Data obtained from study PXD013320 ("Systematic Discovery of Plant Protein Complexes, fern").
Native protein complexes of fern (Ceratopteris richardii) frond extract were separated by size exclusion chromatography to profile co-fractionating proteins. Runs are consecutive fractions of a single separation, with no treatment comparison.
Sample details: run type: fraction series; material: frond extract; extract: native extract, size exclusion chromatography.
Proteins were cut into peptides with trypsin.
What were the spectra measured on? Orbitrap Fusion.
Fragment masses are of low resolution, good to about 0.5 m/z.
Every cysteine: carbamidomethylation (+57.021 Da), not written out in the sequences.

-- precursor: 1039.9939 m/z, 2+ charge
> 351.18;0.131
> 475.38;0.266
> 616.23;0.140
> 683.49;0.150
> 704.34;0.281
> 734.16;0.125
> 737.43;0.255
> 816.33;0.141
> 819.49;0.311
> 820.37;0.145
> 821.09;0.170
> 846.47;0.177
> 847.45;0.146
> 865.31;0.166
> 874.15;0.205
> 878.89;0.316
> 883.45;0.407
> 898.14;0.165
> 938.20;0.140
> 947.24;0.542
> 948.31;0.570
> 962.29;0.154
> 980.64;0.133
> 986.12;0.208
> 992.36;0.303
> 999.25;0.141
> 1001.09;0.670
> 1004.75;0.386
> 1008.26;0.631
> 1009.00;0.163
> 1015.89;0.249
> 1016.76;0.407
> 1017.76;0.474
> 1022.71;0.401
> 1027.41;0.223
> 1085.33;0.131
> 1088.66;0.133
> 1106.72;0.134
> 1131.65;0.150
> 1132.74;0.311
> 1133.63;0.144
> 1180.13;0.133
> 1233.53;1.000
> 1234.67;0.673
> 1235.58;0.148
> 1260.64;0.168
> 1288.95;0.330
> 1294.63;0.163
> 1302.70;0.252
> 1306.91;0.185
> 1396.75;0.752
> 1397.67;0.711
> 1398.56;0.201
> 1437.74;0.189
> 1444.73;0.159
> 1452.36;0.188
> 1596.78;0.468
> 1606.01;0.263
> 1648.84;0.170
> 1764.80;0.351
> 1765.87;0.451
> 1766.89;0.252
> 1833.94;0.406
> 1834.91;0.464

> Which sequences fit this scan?
#1 ADKPASLYWVETQDGGDAR 0.99

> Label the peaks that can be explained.
y5 475.38 | b7 683.49 | y8 819.49 | y8 isotope 820.37 | b8 846.47 | y16-H2O^2+ 874.15 | y17-H2O^2+ 938.20 | y17^2+ 947.24 | y9 948.31 | y18^2+ 1004.75 | b10 1131.65 | y11 1233.53 | y11 isotope 1234.67 | b11 1260.64 | y12 1396.75 | y12 isotope 1397.67 | y14 1596.78 | y16 1764.80 | y16 isotope 1765.87 | b17 1833.94 | b17 isotope 1834.91

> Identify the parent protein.
Probable glutamyl endopeptidase, chloroplastic (KP509_01G107700, A0A8T2VP26), residues 422 to 440.

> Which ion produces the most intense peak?
The peak at m/z 1233.53 is assigned to y11, which represents the last 11 residues (WVETQDGGDAR), charge 1+.

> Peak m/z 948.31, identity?
The signal at m/z 948.31 corresponds to y9, namely the last 9 residues (ETQDGGDAR), charge 1+.